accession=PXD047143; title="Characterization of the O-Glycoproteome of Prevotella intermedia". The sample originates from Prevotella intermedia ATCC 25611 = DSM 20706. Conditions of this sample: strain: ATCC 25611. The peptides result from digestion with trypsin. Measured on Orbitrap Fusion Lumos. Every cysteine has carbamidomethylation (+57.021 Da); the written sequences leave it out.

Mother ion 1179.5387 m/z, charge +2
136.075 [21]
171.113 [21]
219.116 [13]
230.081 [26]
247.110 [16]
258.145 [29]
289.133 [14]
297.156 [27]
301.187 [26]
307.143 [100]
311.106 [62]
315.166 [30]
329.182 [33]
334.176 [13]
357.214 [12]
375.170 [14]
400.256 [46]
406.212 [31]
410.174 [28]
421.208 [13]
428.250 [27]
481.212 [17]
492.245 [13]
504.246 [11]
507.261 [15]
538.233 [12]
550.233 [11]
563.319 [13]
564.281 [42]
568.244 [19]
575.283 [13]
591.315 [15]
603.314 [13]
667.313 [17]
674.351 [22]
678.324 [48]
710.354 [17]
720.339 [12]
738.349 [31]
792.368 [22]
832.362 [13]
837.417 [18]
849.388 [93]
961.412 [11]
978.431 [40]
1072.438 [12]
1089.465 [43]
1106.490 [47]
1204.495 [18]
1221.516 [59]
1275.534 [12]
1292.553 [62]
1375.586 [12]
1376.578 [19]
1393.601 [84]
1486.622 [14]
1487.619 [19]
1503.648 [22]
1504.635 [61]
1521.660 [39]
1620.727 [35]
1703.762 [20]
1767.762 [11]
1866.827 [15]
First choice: VASGIYM(ox)VQTADQEGNNGTVCK, probability 99%
Modifications: oxidation on M7; Molecular formula: C96H156N28O37S2; Theoretical neutral mass: 2357.0628 Da; Explained intensity: 88%; Backbone bonds with an ion: 19 of 21; Observed mass: 2357.063 Da; Order taken from the database: V1-A2, C21-K22
Assigned peaks: 136.075 imm(Y); 171.113 b2; 219.116 int M(ox)V-CO; 247.110 int M(ox)V; 258.145 b3; 289.133 y2-H2O; 297.156 b4-H2O; 307.143 y2; 311.106 int YM(ox); 315.166 b4; 329.182 int VQT; 334.176 int GIY; 375.170 int M(ox)VQ; 400.256 a5; 406.212 y3; 410.174 int YM(ox)V; 421.208 int SGIY; 428.250 b5; 481.212 int GIYM(ox); 507.261 y4; 538.233 int YM(ox)VQ; 563.319 a6; 564.281 y5; 591.315 b6; 674.351 b7-CH4SO; 678.324 y6; 710.354 a7; 720.339 b7-H2O; 738.349 b7; 792.368 y7; 832.362 y8-NH3; 837.417 b8; 849.388 y8; 961.412 y9-NH3; 978.431 y9; 1089.465 y10-NH3; 1106.490 y10; 1204.495 y11-NH3; 1221.516 y11; 1275.534 y12-NH3; 1292.553 y12; 1375.586 y13-H2O; 1376.578 y13-NH3; 1393.601 y13; 1503.648 y14-H2O; 1504.635 y14-NH3; 1521.660 y14; 1620.727 y15; 1703.762 y16-CH4SO; 1767.762 y16; 1866.827 y17-CH4SO